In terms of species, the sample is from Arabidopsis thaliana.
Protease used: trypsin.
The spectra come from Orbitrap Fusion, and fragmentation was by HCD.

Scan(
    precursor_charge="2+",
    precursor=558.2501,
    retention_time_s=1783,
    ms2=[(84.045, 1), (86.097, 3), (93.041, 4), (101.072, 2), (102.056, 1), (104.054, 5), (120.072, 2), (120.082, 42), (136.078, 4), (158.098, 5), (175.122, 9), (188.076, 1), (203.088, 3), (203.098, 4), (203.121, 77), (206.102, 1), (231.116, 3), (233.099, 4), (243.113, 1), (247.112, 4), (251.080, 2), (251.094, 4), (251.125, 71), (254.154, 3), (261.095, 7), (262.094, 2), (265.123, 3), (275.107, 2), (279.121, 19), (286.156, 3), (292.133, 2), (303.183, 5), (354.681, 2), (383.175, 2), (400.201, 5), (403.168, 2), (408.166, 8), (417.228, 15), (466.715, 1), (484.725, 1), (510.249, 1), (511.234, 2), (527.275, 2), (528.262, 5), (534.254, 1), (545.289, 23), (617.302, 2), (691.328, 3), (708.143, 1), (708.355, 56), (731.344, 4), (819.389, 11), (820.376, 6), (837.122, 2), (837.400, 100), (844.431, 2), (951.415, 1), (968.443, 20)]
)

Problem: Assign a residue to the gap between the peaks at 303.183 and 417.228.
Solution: The gap amounts to 114.045; the matching residue is asparagine (N) at residue mass 114.043.

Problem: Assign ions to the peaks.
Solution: {"84.045": "Imm-E-18", "101.072": "Imm-Q", "102.056": "Imm-E", "104.054": "Imm-M", "120.082": "Imm-F", "136.078": "Imm-Y", "175.122": "y(1)", "233.099": "ME-28 internal", "243.113": "QN internal", "251.125": "a(2)", "261.095": "ME internal", "279.121": "b(2)", "286.156": "y(2)-17", "292.133": "YQ internal", "303.183": "y(2)", "354.681": "y(5)^2", "400.201": "y(3)-17", "408.166": "b(3)", "417.228": "y(3)", "484.725": "y(7)^2", "527.275": "y(4)-18", "528.262": "y(4)-17", "545.289": "y(4)", "691.328": "y(5)-17", "708.355": "y(5)", "819.389": "y(6)-18", "820.376": "y(6)-17", "837.400": "y(6)", "951.415": "y(7)-17", "968.443": "y(7)"}

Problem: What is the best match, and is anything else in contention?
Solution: FMEYQNQR [confident, 99%]

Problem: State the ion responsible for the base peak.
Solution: Peak m/z 837.400 -> y(6): the last 6 residues (EYQNQR), charge 1+.

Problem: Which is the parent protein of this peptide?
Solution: Ferritin-1, chloroplastic (FER1, Q39101), residues 147 to 154 (shared; other genes: 2).

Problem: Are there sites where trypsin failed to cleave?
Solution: Missed sites: 0.

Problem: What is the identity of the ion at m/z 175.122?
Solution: The ion observed at m/z 175.122 is y(1). It represents the last residue (R), charge 1+.